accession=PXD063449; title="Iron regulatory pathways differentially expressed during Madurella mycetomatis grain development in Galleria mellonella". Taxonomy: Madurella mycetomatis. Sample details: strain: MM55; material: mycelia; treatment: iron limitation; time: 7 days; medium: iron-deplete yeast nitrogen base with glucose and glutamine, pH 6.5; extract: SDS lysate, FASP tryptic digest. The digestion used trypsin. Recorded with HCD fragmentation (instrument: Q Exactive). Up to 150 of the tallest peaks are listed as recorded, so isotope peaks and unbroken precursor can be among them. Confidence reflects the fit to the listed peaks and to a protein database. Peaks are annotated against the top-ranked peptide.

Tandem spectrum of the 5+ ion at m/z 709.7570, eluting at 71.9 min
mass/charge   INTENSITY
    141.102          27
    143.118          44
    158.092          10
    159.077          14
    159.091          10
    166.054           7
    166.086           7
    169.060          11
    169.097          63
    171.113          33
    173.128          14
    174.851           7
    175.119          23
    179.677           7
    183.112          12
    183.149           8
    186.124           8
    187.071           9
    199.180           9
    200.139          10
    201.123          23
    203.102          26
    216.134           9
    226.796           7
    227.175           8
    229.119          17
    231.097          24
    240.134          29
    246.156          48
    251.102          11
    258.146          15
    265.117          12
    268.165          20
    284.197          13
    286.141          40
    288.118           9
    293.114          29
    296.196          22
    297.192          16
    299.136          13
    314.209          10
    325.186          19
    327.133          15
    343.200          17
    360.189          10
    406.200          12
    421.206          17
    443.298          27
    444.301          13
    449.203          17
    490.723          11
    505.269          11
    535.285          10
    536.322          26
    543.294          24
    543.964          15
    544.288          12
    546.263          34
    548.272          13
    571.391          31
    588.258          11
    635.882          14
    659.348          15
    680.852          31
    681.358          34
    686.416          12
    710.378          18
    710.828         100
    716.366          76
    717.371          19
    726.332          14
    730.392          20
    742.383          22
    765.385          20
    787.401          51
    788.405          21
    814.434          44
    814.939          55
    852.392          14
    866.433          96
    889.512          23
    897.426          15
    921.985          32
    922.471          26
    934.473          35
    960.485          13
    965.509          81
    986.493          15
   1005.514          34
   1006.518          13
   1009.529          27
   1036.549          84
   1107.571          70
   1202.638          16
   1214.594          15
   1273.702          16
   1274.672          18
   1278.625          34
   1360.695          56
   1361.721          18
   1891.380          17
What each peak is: y4 at 443.298; y5 +K at 571.391; y6 +D at 686.416; y11 at 1202.638; y13 +SA at 1360.695; y13^2 at 680.852; y14^2 +V at 730.392; y16^2 +PA at 814.434; y16^3 at 543.294; y19^2 +GSA at 921.985; y20^2 +E at 986.493; b2 +GL at 171.113; b3 +D at 286.141; b4 +Y at 449.203; a2 at 143.118; a3 at 258.146; a4 at 421.206; internal APA at 240.134; internal PAV at 268.165; internal TEG at 288.118; internal KPA at 297.192; internal IYE at 406.200; internal VIYE at 505.269; y4 iso1 at 444.301; y13^2 iso1 at 681.358; y16^2 iso1 at 814.939
Suggested sequence: GLDYYTGVIYEVVTEGSAPAVSAADDSKDKPAKK 90%
Modified residues: none; Molecular formula: C157H246N38O55; Calculated mass: 3543.7621 Da; Error: -3.8 ppm; Matched intensity: 28%; Protein match: histidine--tRNA ligase (MMYC01_200543, A0A175WIG8); Protein's organism: Madurella mycetomatis; Measured neutral mass: 3543.749 Da; Order taken from the database: G1-L2, Y5-T14, G16-A18, P19-A20, S22-A23, A24-K28, P31-K34